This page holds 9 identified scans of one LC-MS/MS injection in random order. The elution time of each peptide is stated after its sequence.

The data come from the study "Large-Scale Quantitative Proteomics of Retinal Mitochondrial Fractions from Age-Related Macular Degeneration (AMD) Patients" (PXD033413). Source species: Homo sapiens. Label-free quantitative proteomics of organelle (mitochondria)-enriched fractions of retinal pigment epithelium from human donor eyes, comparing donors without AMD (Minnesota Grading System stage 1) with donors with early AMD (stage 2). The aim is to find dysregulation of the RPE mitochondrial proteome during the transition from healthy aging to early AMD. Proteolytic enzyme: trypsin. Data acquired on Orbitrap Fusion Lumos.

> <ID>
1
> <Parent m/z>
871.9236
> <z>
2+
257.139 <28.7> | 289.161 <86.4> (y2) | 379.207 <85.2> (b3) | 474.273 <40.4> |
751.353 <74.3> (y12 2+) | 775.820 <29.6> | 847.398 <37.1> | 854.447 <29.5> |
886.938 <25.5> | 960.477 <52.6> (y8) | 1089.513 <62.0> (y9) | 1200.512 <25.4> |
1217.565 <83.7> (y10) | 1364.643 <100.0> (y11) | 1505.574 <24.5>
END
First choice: LQHFQELGEEKDNR
Reliability: confident
Retention time: 26.7 min

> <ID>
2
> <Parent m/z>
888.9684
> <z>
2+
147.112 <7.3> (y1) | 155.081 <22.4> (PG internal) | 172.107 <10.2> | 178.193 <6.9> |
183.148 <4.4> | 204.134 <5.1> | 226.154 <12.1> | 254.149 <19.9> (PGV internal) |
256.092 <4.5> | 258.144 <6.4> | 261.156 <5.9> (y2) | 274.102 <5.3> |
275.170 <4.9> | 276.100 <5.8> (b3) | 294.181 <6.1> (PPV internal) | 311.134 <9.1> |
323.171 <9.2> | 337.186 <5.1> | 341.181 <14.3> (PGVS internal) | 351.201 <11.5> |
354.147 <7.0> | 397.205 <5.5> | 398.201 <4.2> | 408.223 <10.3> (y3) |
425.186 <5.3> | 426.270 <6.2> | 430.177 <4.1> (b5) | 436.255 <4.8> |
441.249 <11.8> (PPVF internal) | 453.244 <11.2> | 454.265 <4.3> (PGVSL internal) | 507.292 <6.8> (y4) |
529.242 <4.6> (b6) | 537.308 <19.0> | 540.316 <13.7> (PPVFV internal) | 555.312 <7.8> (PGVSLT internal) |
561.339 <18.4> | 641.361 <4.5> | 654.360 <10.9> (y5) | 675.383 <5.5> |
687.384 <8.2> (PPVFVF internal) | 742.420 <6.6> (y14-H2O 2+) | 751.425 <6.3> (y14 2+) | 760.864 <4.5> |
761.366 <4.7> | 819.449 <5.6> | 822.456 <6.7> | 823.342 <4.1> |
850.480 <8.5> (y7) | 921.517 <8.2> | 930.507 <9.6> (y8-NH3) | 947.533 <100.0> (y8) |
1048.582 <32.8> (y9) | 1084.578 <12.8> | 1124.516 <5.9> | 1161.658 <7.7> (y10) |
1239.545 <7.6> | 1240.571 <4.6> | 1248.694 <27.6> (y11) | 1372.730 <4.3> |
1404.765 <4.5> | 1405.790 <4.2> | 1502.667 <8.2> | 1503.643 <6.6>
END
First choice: SGMPGVSLTPPVFVFNK
Reliability: confident
Probably mixed in: ESGMSSLYVFNPIFGK, 2+, precursor 888.44. Ions: y2 204.134, b3 274.102, y3 351.201, y5 561.339, y6 675.383, y8 921.517, y9 1084.578
Retention time: 137.8 min

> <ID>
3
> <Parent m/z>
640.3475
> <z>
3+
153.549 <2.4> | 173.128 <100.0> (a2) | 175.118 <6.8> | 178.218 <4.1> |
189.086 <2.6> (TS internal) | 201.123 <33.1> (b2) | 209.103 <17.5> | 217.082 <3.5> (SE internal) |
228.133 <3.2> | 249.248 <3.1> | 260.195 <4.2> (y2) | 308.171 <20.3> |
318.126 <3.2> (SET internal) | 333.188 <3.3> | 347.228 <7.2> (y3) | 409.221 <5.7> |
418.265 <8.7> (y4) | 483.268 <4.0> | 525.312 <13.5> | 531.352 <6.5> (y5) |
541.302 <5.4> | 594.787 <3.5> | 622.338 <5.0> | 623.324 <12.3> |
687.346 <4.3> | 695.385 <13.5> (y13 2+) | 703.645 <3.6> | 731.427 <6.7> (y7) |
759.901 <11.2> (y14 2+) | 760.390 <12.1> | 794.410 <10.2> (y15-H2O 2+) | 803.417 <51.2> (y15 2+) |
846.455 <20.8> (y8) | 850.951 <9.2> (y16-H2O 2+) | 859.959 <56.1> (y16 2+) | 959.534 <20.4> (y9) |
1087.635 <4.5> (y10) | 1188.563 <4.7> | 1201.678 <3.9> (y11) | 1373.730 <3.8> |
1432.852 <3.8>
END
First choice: SIISETSNKIDAEIASLK
Reliability: confident
Retention time: 110.0 min

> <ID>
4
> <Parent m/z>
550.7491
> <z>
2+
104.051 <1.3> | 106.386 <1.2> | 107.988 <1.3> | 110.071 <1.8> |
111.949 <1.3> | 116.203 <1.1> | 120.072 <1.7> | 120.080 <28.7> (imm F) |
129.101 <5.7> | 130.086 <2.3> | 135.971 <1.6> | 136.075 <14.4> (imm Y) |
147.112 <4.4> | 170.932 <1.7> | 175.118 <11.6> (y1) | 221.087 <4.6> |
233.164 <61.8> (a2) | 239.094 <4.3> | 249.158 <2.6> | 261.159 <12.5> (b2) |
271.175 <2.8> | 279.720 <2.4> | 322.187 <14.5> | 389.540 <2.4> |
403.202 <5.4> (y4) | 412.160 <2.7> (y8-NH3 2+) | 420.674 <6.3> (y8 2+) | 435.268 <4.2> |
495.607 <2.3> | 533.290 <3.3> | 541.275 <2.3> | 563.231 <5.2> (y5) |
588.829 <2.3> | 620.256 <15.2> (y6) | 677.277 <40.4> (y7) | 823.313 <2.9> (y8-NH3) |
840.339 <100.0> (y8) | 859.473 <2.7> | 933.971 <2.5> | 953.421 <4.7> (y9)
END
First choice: FIYGGC(+57.02)GGNR
Reliability: confident
Retention time: 30.0 min

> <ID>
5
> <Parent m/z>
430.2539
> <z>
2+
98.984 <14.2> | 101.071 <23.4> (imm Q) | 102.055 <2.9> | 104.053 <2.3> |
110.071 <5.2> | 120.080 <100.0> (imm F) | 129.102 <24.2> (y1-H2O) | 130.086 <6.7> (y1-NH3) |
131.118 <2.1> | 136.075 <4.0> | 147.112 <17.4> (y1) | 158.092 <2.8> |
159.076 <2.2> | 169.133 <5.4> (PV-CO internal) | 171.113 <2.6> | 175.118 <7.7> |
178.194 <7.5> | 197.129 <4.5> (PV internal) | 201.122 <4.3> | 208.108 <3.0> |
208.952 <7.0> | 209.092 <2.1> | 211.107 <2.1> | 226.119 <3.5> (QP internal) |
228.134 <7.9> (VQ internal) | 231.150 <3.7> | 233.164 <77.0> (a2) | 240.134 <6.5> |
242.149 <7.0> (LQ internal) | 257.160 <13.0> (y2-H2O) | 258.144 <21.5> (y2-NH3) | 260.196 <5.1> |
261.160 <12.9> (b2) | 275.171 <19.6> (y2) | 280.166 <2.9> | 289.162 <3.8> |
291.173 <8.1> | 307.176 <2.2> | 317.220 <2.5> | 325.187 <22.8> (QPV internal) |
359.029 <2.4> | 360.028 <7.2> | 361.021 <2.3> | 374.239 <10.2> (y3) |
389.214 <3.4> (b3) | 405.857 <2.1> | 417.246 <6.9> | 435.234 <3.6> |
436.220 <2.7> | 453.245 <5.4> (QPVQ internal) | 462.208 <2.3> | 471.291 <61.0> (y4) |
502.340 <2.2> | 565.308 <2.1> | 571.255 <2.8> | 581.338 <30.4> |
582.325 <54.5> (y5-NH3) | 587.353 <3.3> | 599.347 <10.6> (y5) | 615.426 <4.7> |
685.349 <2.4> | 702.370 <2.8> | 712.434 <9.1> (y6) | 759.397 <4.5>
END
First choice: FLQPVQK
Reliability: confident
Retention time: 31.3 min

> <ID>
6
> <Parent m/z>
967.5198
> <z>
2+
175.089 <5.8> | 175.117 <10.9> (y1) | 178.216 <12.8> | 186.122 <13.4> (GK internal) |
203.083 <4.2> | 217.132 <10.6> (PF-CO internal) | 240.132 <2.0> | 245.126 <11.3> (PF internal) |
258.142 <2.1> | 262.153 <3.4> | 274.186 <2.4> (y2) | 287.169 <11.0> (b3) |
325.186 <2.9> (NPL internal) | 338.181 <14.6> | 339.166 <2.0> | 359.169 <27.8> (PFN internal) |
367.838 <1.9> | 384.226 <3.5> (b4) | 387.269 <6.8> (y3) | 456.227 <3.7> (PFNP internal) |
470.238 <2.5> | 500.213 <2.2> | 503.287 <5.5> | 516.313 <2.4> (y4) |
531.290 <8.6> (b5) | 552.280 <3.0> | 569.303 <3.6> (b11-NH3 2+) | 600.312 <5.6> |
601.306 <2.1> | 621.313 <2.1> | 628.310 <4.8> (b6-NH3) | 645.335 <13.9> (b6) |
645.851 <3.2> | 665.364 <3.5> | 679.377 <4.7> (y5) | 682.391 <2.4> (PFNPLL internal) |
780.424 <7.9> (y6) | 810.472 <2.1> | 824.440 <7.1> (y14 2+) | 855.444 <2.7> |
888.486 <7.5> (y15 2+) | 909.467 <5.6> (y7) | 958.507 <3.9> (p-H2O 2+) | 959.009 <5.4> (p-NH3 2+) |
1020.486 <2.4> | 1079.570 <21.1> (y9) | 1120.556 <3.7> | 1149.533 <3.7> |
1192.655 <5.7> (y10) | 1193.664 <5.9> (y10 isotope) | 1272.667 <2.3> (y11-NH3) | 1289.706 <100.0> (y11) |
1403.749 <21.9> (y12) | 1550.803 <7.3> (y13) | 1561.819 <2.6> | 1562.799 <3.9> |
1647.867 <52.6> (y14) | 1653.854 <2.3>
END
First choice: TGKPFNPLLGETYELVR
Reliability: confident
Retention time: 100.7 min

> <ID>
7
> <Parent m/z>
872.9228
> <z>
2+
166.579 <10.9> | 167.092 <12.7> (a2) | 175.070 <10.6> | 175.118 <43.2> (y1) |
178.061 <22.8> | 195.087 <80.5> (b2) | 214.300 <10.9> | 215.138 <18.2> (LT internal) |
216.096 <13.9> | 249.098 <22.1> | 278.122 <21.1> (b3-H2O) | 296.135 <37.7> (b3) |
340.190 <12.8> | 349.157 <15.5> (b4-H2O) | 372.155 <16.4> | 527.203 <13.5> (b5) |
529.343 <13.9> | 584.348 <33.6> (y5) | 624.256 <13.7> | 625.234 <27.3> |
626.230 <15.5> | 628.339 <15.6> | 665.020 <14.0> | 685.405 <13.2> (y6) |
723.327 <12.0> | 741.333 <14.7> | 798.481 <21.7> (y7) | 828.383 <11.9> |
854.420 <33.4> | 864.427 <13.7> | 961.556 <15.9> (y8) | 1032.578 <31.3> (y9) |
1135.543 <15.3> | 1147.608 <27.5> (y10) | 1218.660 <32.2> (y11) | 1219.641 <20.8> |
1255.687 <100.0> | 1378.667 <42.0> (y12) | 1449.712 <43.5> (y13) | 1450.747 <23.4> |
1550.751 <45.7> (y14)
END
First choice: GHTAC(+57.02)ADAYLTPAIQR
Reliability: confident
Retention time: 44.7 min

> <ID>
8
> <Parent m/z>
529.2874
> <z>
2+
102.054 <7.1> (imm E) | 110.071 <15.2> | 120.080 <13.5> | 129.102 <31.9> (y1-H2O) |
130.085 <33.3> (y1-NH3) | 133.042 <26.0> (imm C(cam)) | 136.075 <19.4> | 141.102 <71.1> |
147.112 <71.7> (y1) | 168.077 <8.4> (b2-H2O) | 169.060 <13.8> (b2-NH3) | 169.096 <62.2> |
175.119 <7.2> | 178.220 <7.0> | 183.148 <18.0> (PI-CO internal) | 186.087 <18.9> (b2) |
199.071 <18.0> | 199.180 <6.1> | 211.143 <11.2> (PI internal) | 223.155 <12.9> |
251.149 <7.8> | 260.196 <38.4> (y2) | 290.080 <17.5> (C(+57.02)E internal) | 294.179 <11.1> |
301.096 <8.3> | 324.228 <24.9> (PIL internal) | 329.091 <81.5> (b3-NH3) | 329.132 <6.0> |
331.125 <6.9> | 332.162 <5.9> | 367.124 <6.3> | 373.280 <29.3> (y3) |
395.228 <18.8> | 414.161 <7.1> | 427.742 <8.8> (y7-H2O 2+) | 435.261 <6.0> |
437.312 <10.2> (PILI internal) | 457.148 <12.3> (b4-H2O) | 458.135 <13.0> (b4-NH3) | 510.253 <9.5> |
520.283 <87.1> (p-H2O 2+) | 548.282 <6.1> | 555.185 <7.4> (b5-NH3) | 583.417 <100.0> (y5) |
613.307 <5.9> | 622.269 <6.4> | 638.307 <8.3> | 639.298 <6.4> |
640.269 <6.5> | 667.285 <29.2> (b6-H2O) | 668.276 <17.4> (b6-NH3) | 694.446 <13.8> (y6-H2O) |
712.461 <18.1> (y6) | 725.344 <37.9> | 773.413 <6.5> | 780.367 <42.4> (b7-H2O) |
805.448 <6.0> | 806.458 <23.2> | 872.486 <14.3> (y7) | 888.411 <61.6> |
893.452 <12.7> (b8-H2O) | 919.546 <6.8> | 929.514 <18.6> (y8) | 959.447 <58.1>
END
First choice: QGC(+57.02)EPILIK
Reliability: confident
Retention time: 45.4 min

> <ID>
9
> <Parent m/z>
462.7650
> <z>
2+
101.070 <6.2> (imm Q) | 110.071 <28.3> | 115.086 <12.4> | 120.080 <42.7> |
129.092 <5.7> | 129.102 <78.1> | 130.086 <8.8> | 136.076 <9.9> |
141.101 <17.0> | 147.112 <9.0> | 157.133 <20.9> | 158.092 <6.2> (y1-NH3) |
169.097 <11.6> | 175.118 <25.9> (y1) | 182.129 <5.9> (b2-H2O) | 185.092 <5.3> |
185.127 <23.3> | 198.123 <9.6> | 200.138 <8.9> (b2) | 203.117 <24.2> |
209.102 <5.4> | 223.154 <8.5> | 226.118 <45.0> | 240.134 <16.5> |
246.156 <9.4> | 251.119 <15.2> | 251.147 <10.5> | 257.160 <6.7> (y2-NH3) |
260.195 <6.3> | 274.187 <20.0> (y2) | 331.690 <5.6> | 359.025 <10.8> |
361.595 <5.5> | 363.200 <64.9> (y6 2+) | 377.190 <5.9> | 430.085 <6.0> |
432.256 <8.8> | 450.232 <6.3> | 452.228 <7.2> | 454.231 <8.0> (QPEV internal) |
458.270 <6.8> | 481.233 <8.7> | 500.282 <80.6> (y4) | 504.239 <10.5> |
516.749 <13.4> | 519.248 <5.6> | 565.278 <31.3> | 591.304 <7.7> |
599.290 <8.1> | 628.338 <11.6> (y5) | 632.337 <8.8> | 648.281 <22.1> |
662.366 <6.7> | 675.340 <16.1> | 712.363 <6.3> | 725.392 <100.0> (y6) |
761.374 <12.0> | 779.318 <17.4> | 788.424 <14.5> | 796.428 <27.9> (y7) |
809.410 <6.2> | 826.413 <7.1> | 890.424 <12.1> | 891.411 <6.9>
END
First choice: KAPQPEVR
Reliability: confident
Retention time: 23.3 min